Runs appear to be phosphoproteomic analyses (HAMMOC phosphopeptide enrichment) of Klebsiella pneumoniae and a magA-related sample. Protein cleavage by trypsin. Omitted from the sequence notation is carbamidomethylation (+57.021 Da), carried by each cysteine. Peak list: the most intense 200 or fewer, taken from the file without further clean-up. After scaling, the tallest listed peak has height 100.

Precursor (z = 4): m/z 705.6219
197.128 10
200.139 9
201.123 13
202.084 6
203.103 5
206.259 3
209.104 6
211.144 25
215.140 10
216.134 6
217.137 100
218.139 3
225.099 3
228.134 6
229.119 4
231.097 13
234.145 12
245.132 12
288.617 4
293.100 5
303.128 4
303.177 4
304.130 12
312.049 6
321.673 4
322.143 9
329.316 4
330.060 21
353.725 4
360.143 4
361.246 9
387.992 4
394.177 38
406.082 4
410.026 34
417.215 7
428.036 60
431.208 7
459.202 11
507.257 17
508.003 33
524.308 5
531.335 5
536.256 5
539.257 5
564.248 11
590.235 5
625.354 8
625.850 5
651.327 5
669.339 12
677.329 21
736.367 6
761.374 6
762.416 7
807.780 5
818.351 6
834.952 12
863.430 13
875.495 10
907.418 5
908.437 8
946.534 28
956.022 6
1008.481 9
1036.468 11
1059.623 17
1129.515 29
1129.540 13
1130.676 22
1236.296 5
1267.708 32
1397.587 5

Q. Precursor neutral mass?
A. Neutral mass: 2818.458 Da; formula: (m/z − 1.00728) × 4.

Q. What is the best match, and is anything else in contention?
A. MIYGTLTEELSNTVHALALHTYTIK [confident]

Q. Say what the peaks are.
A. a2 = 217.137; a2 isotope = 218.139; b2 = 245.132; int(SNT) = 303.128; int(TEE) = 360.143; y3 = 361.246; y4 = 524.308; y5 = 625.354; y6 = 762.416; y15++ = 834.952; y7 = 875.495; y8 = 946.534; y17++ = 956.022; y9 = 1059.623; y11 = 1267.708

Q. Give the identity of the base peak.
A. The m/z 217.137 peak is a2, meaning the first 2 residues (MI), charge 1+, minus CO.